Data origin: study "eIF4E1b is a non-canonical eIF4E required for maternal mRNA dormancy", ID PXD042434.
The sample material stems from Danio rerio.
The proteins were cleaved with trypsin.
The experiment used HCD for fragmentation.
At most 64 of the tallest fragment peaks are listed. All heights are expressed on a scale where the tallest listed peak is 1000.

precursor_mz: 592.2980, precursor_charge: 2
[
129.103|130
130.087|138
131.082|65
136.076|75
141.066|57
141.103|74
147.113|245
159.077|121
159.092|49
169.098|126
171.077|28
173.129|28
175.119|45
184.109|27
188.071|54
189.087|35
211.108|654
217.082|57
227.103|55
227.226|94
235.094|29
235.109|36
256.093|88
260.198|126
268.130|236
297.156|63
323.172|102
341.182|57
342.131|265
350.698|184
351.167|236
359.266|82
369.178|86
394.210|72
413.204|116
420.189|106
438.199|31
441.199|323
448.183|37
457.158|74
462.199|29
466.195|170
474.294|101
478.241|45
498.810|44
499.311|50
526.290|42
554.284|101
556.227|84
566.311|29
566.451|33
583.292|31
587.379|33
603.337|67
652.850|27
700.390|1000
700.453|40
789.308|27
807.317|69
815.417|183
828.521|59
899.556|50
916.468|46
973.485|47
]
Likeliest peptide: LN(-17.03)GTDPEDVIK (prob. 75%)
Measured neutral mass: 1182.581 Da
Assigned peaks:
129.10  y1-H2O+
130.09  y1-NH3+
131.08  int(GT-CO)
141.07  int(GT-H2O)
147.11  y1+
159.08  int(GT)
189.09  int(TD-CO)
211.11  b2+
217.08  int(TD)
227.10  int(PE)
256.09  int(N(-17.03)GT)
260.20  y2+
268.13  b3+
341.18  a4+
342.13  int(DPE)
350.70  y6++
351.17  b4-H2O+
359.27  y3+
369.18  b4+
441.20  int(PEDV)
457.16  int(DPED)
466.20  b5-H2O+
474.29  y4+
478.24  y9-H2O++
554.28  int(PEDVI)
583.29  precursor-H2O++
603.34  y5+
700.39  y6+
807.32  b8-H2O+
815.42  y7+
916.47  y8+
973.49  y9+